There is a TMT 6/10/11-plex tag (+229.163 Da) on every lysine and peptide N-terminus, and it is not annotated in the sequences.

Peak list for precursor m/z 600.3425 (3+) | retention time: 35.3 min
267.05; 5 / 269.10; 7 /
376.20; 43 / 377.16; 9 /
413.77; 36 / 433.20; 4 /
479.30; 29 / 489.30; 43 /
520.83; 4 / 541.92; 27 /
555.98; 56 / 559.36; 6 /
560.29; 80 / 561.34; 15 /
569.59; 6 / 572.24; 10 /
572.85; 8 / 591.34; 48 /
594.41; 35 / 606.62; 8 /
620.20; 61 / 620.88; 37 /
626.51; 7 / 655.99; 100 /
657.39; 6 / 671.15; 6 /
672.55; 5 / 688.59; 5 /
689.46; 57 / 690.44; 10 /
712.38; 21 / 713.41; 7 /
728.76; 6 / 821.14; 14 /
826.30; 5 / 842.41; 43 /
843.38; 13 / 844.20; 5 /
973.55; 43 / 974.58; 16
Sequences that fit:
1. IIAEGEMHEAIK (firm)
Mods: only the fixed ones
Backbone bonds with an ion: 9 of 11
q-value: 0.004
Precursor neutral mass: 1798.006 Da
Specificity: one end was not made by the enzyme
Labelled peaks: 376.20 -> y1+, 377.16 -> y1+ 13C, 413.77 -> y5++, 479.30 -> y6++, 489.30 -> y2+, 555.98 -> b8++, 560.29 -> y3+, 561.34 -> y3+ 13C, 572.24 -> y8++, 594.41 -> precursor-H2O+++, 620.20 -> b9++, 655.99 -> b10++, 689.46 -> y4+, 690.44 -> y4+ 13C, 712.38 -> b11++, 713.41 -> b5+, 728.76 -> y11++, 826.30 -> y5+, 842.41 -> b6+, 843.38 -> b6+ 13C, 973.55 -> b7+, 974.58 -> b7+ 13C

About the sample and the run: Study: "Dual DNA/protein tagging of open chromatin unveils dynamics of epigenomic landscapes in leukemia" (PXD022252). The origin of the sample is Homo sapiens. Experimental condition: material: nuclear lysate; extract: streptavidin enrichment of biotin-tagged chromatin proteins. Enzyme used for proteolysis: trypsin. Data were collected with CID fragmentation on LTQ Orbitrap. MS2 resolution: low (0.5 m/z tolerance).